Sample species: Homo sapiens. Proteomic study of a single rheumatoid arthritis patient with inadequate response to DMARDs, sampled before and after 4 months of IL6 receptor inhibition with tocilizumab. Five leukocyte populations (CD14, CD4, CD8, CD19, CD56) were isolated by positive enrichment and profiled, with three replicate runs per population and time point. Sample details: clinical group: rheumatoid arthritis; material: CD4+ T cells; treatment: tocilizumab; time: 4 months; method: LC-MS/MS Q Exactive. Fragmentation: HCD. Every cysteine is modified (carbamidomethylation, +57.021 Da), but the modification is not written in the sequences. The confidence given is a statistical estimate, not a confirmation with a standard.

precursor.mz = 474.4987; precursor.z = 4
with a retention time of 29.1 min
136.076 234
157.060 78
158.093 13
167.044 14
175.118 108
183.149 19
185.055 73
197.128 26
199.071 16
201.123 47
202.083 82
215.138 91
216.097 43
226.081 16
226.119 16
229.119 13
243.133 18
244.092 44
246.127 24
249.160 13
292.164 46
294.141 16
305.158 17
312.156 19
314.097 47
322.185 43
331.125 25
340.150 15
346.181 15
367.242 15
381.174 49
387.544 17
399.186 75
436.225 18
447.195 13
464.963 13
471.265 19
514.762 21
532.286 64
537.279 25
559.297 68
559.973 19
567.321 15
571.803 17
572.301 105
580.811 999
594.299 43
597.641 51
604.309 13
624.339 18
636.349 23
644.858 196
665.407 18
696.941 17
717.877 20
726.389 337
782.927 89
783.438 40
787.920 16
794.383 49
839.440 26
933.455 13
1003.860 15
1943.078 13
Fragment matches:
m/z 175.118: y1
m/z 322.185: y2
m/z 436.225: y3
m/z 537.279: y4
m/z 594.299: y5
m/z 794.383: y7
m/z 532.286: y9^2+
m/z 580.811: y10^2+
m/z 387.544: y10^3+
m/z 644.858: y11^2+
m/z 726.389: y12^2+
m/z 782.927: y13^2+
m/z 202.083: b2
m/z 331.125: b3
m/z 158.093: y1-NH3
m/z 305.158: y2-NH3
m/z 933.455: y8-NH3
m/z 571.803: y10-H2O^2+
m/z 572.301: y10-NH3^2+
m/z 636.349: y11-NH3^2+
m/z 717.877: y12-NH3^2+
m/z 185.055: b2-NH3
m/z 314.097: b3-NH3
m/z 215.138: internal-EL-CO
m/z 216.097: internal-TN
m/z 226.081: internal-NE-H2O
m/z 243.133: internal-EL
m/z 244.092: internal-NE
m/z 292.164: internal-YK
m/z 367.242: internal-PLR
m/z 567.321: internal-PLRAE
m/z 136.076: Imm-Y
Proposed peptide: SNELYKPLRAEGTNFR
How sure: 99%
Other possibilities: none in contention
PTMs: none
Formula: C83H131N25O26
Cleavages seen: 12 of 15
Protein: Programmed cell death 6-interacting protein (PDCD6IP, Q8WUM4)
Organism: Homo sapiens
Neutral mass: 1893.966 Da
Residues the ladder does not order: S1-N2, L8-R9, A10-E11